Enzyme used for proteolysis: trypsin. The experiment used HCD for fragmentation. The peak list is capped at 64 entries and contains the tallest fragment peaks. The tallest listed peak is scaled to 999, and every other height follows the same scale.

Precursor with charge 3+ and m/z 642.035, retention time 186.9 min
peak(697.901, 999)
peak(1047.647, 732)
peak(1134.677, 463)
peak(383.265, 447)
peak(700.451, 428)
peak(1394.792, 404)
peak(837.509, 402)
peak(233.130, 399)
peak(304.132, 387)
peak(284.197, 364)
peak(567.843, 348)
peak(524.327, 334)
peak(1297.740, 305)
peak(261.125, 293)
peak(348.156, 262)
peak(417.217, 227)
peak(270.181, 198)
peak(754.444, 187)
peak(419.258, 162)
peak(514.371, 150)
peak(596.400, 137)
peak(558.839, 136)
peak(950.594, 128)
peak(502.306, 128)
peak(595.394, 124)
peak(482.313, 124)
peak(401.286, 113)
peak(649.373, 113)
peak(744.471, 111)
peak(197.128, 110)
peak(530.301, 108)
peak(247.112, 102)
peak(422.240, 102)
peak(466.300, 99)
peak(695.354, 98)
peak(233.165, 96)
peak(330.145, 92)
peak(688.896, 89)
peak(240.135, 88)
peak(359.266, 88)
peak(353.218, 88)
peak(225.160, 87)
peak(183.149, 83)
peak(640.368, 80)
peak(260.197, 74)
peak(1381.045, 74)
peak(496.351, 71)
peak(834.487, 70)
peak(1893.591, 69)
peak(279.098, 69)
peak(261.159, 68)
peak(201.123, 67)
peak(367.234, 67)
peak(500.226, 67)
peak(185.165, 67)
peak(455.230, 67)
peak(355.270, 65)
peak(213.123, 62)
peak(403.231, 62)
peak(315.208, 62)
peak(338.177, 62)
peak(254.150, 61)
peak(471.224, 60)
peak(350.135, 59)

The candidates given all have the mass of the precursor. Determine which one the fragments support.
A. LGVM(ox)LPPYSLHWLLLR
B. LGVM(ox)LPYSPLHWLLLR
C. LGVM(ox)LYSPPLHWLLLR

B, LGVM(ox)LPYSPLHWLLLR.

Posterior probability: 99%
Fragment assignments: 233.130 is internal M(ox)L-CO, 247.112 is internal VM(ox), 261.125 is internal M(ox)L, 270.181 is b3, 304.132 is internal GVM(ox), 330.145 is internal PYS-H2O, 348.156 is internal PYS, 353.218 is b4-CH4SO, 401.286 is y3, 417.217 is b4, 419.258 is y6^2+, 466.300 is b5-CH4SO, 502.306 is a5, 514.371 is y4, 524.327 is y8^2+, 530.301 is b5, 558.839 is y9-H2O^2+, 567.843 is y9^2+, 640.368 is y10-H2O^2+, 649.373 is y10^2+, 688.896 is y11-H2O^2+, 695.354 is internal PYSPLH, 697.901 is y11^2+, 700.451 is y5, 754.444 is y12^2+, 837.509 is y6, 950.594 is y7, 1047.647 is y8, 1134.677 is y9, 1297.740 is y10, 1394.792 is y11